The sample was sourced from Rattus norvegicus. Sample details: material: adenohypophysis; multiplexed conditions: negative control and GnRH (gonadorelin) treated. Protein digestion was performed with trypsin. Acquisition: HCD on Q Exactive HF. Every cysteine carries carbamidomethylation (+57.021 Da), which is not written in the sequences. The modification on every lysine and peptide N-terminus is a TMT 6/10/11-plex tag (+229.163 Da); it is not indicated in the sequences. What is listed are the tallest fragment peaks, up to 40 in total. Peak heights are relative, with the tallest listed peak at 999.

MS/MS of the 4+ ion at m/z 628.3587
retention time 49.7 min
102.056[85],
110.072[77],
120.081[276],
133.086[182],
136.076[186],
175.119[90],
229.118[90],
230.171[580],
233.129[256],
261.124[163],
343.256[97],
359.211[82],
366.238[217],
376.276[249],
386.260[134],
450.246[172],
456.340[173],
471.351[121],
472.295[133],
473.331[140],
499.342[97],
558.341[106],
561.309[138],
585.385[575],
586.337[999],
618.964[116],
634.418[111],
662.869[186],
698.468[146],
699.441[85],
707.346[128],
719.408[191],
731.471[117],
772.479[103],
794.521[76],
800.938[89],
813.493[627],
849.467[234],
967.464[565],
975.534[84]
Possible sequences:
- LLEIDPYLKPYAADFQR (confidence 99%)
Formula: C113[13C]8H186N24[15N]2O31 | Backbone bonds with an ion: 12 of 16 | Protein: 1,4-alpha-glucan branching enzyme (Gbe1, A0A0G2JTB2) | Protein's organism: Rattus norvegicus | Precursor neutral mass: 2509.406 Da | Residues whose order the peaks leave open: P10-Y11, A12-D14, F15-Q16
What each peak is: 813.49: b5; 230.17: whole tag; 585.39: b3; 967.46: y8; 120.08: imm F; 233.13: PY-CO internal; 849.47: y12++; 719.41: y10++; 662.87: y9++; 136.08: imm Y; 456.34: b2; 450.25: y3; 261.12: PY internal; 698.47: b4; 707.35: y6; 471.35: LK internal; 731.47: PYLK internal; 634.42: YLK internal; 772.48: b9++; 343.26: b1; 175.12: y1; 229.12: ID internal; 800.94: y11++; 102.06: imm E